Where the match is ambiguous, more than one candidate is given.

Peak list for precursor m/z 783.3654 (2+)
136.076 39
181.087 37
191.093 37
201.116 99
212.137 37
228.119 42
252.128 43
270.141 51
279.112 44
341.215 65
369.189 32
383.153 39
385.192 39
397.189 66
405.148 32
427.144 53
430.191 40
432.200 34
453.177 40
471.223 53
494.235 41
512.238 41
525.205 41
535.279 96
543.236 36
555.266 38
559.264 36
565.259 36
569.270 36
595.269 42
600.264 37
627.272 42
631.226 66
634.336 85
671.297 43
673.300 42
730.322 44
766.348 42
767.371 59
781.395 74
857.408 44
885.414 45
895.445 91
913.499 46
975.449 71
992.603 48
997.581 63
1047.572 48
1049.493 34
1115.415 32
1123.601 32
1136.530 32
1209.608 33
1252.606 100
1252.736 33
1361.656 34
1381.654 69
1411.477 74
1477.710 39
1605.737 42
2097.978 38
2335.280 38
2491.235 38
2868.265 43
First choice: SPEEDLNFVTDTAK
How sure: strong
Modifications: none
Explained intensity: 22%
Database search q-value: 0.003
Protein: Nicastrin (NCSTN, Q92542)
Protein positions: 472-485
Observed mass: 1564.716 Da
Residues whose order the peaks leave open: S1-P2, D5-L6, T10-K14
Peaks accounted for:
136.076 39 unassigned
181.087 37 unassigned
191.093 37 unassigned
201.116 99 y2-17
212.137 37 unassigned
228.119 42 unassigned
252.128 43 unassigned
270.141 51 unassigned
279.112 44 unassigned
341.215 65 unassigned
369.189 32 unassigned
383.153 39 unassigned
385.192 39 unassigned
397.189 66 unassigned
405.148 32 unassigned
427.144 53 unassigned
430.191 40 unassigned
432.200 34 unassigned
453.177 40 unassigned
471.223 53 unassigned
494.235 41 unassigned
512.238 41 unassigned
525.205 41 unassigned
535.279 96 y5
543.236 36 unassigned
555.266 38 unassigned
559.264 36 unassigned
565.259 36 unassigned
569.270 36 unassigned
595.269 42 unassigned
600.264 37 unassigned
627.272 42 unassigned
631.226 66 unassigned
634.336 85 y6
671.297 43 b6
673.300 42 unassigned
730.322 44 unassigned
766.348 42 unassigned
767.371 59 unassigned
781.395 74 y7
857.408 44 unassigned
885.414 45 unassigned
895.445 91 y8
913.499 46 unassigned
975.449 71 unassigned
992.603 48 unassigned
997.581 63 unassigned
1047.572 48 unassigned
1049.493 34 unassigned
1115.415 32 unassigned
1123.601 32 y10
1136.530 32 unassigned
1209.608 33 unassigned
1252.606 100 y11
1252.736 33 unassigned
1361.656 34 unassigned
1381.654 69 y12
1411.477 74 unassigned
1477.710 39 unassigned
1605.737 42 unassigned
2097.978 38 unassigned
2335.280 38 unassigned
2491.235 38 unassigned
2868.265 43 unassigned

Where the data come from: The biological material was derived from Homo sapiens. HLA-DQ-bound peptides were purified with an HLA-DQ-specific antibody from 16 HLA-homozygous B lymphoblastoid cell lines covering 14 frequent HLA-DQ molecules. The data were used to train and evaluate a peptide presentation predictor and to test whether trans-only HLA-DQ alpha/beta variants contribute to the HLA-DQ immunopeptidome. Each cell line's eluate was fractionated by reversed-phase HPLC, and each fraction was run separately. HLA-DQ affinity purification with SPVL3 antibody from cell pellets, acid elution, offline C18 RP-HPLC fractionation at pH 2 (2-min fractions), with iRT peptides added; nanoLC C18 gradient, TripleTOF 5600, positive mode IDA with CID. Experimental condition: run type: fraction series; strain: IHW09093; material: HLA-homozygous B lymphoblastoid cells; medium: RPMI with 15% fetal bovine serum and sodium pyruvate; extract: HLA-DQ-bound peptides (SPVL3 antibody affinity eluate); fraction: RP-HPLC fraction 21. No protease step here; the peptides were measured undigested. MS used: TripleTOF 5600.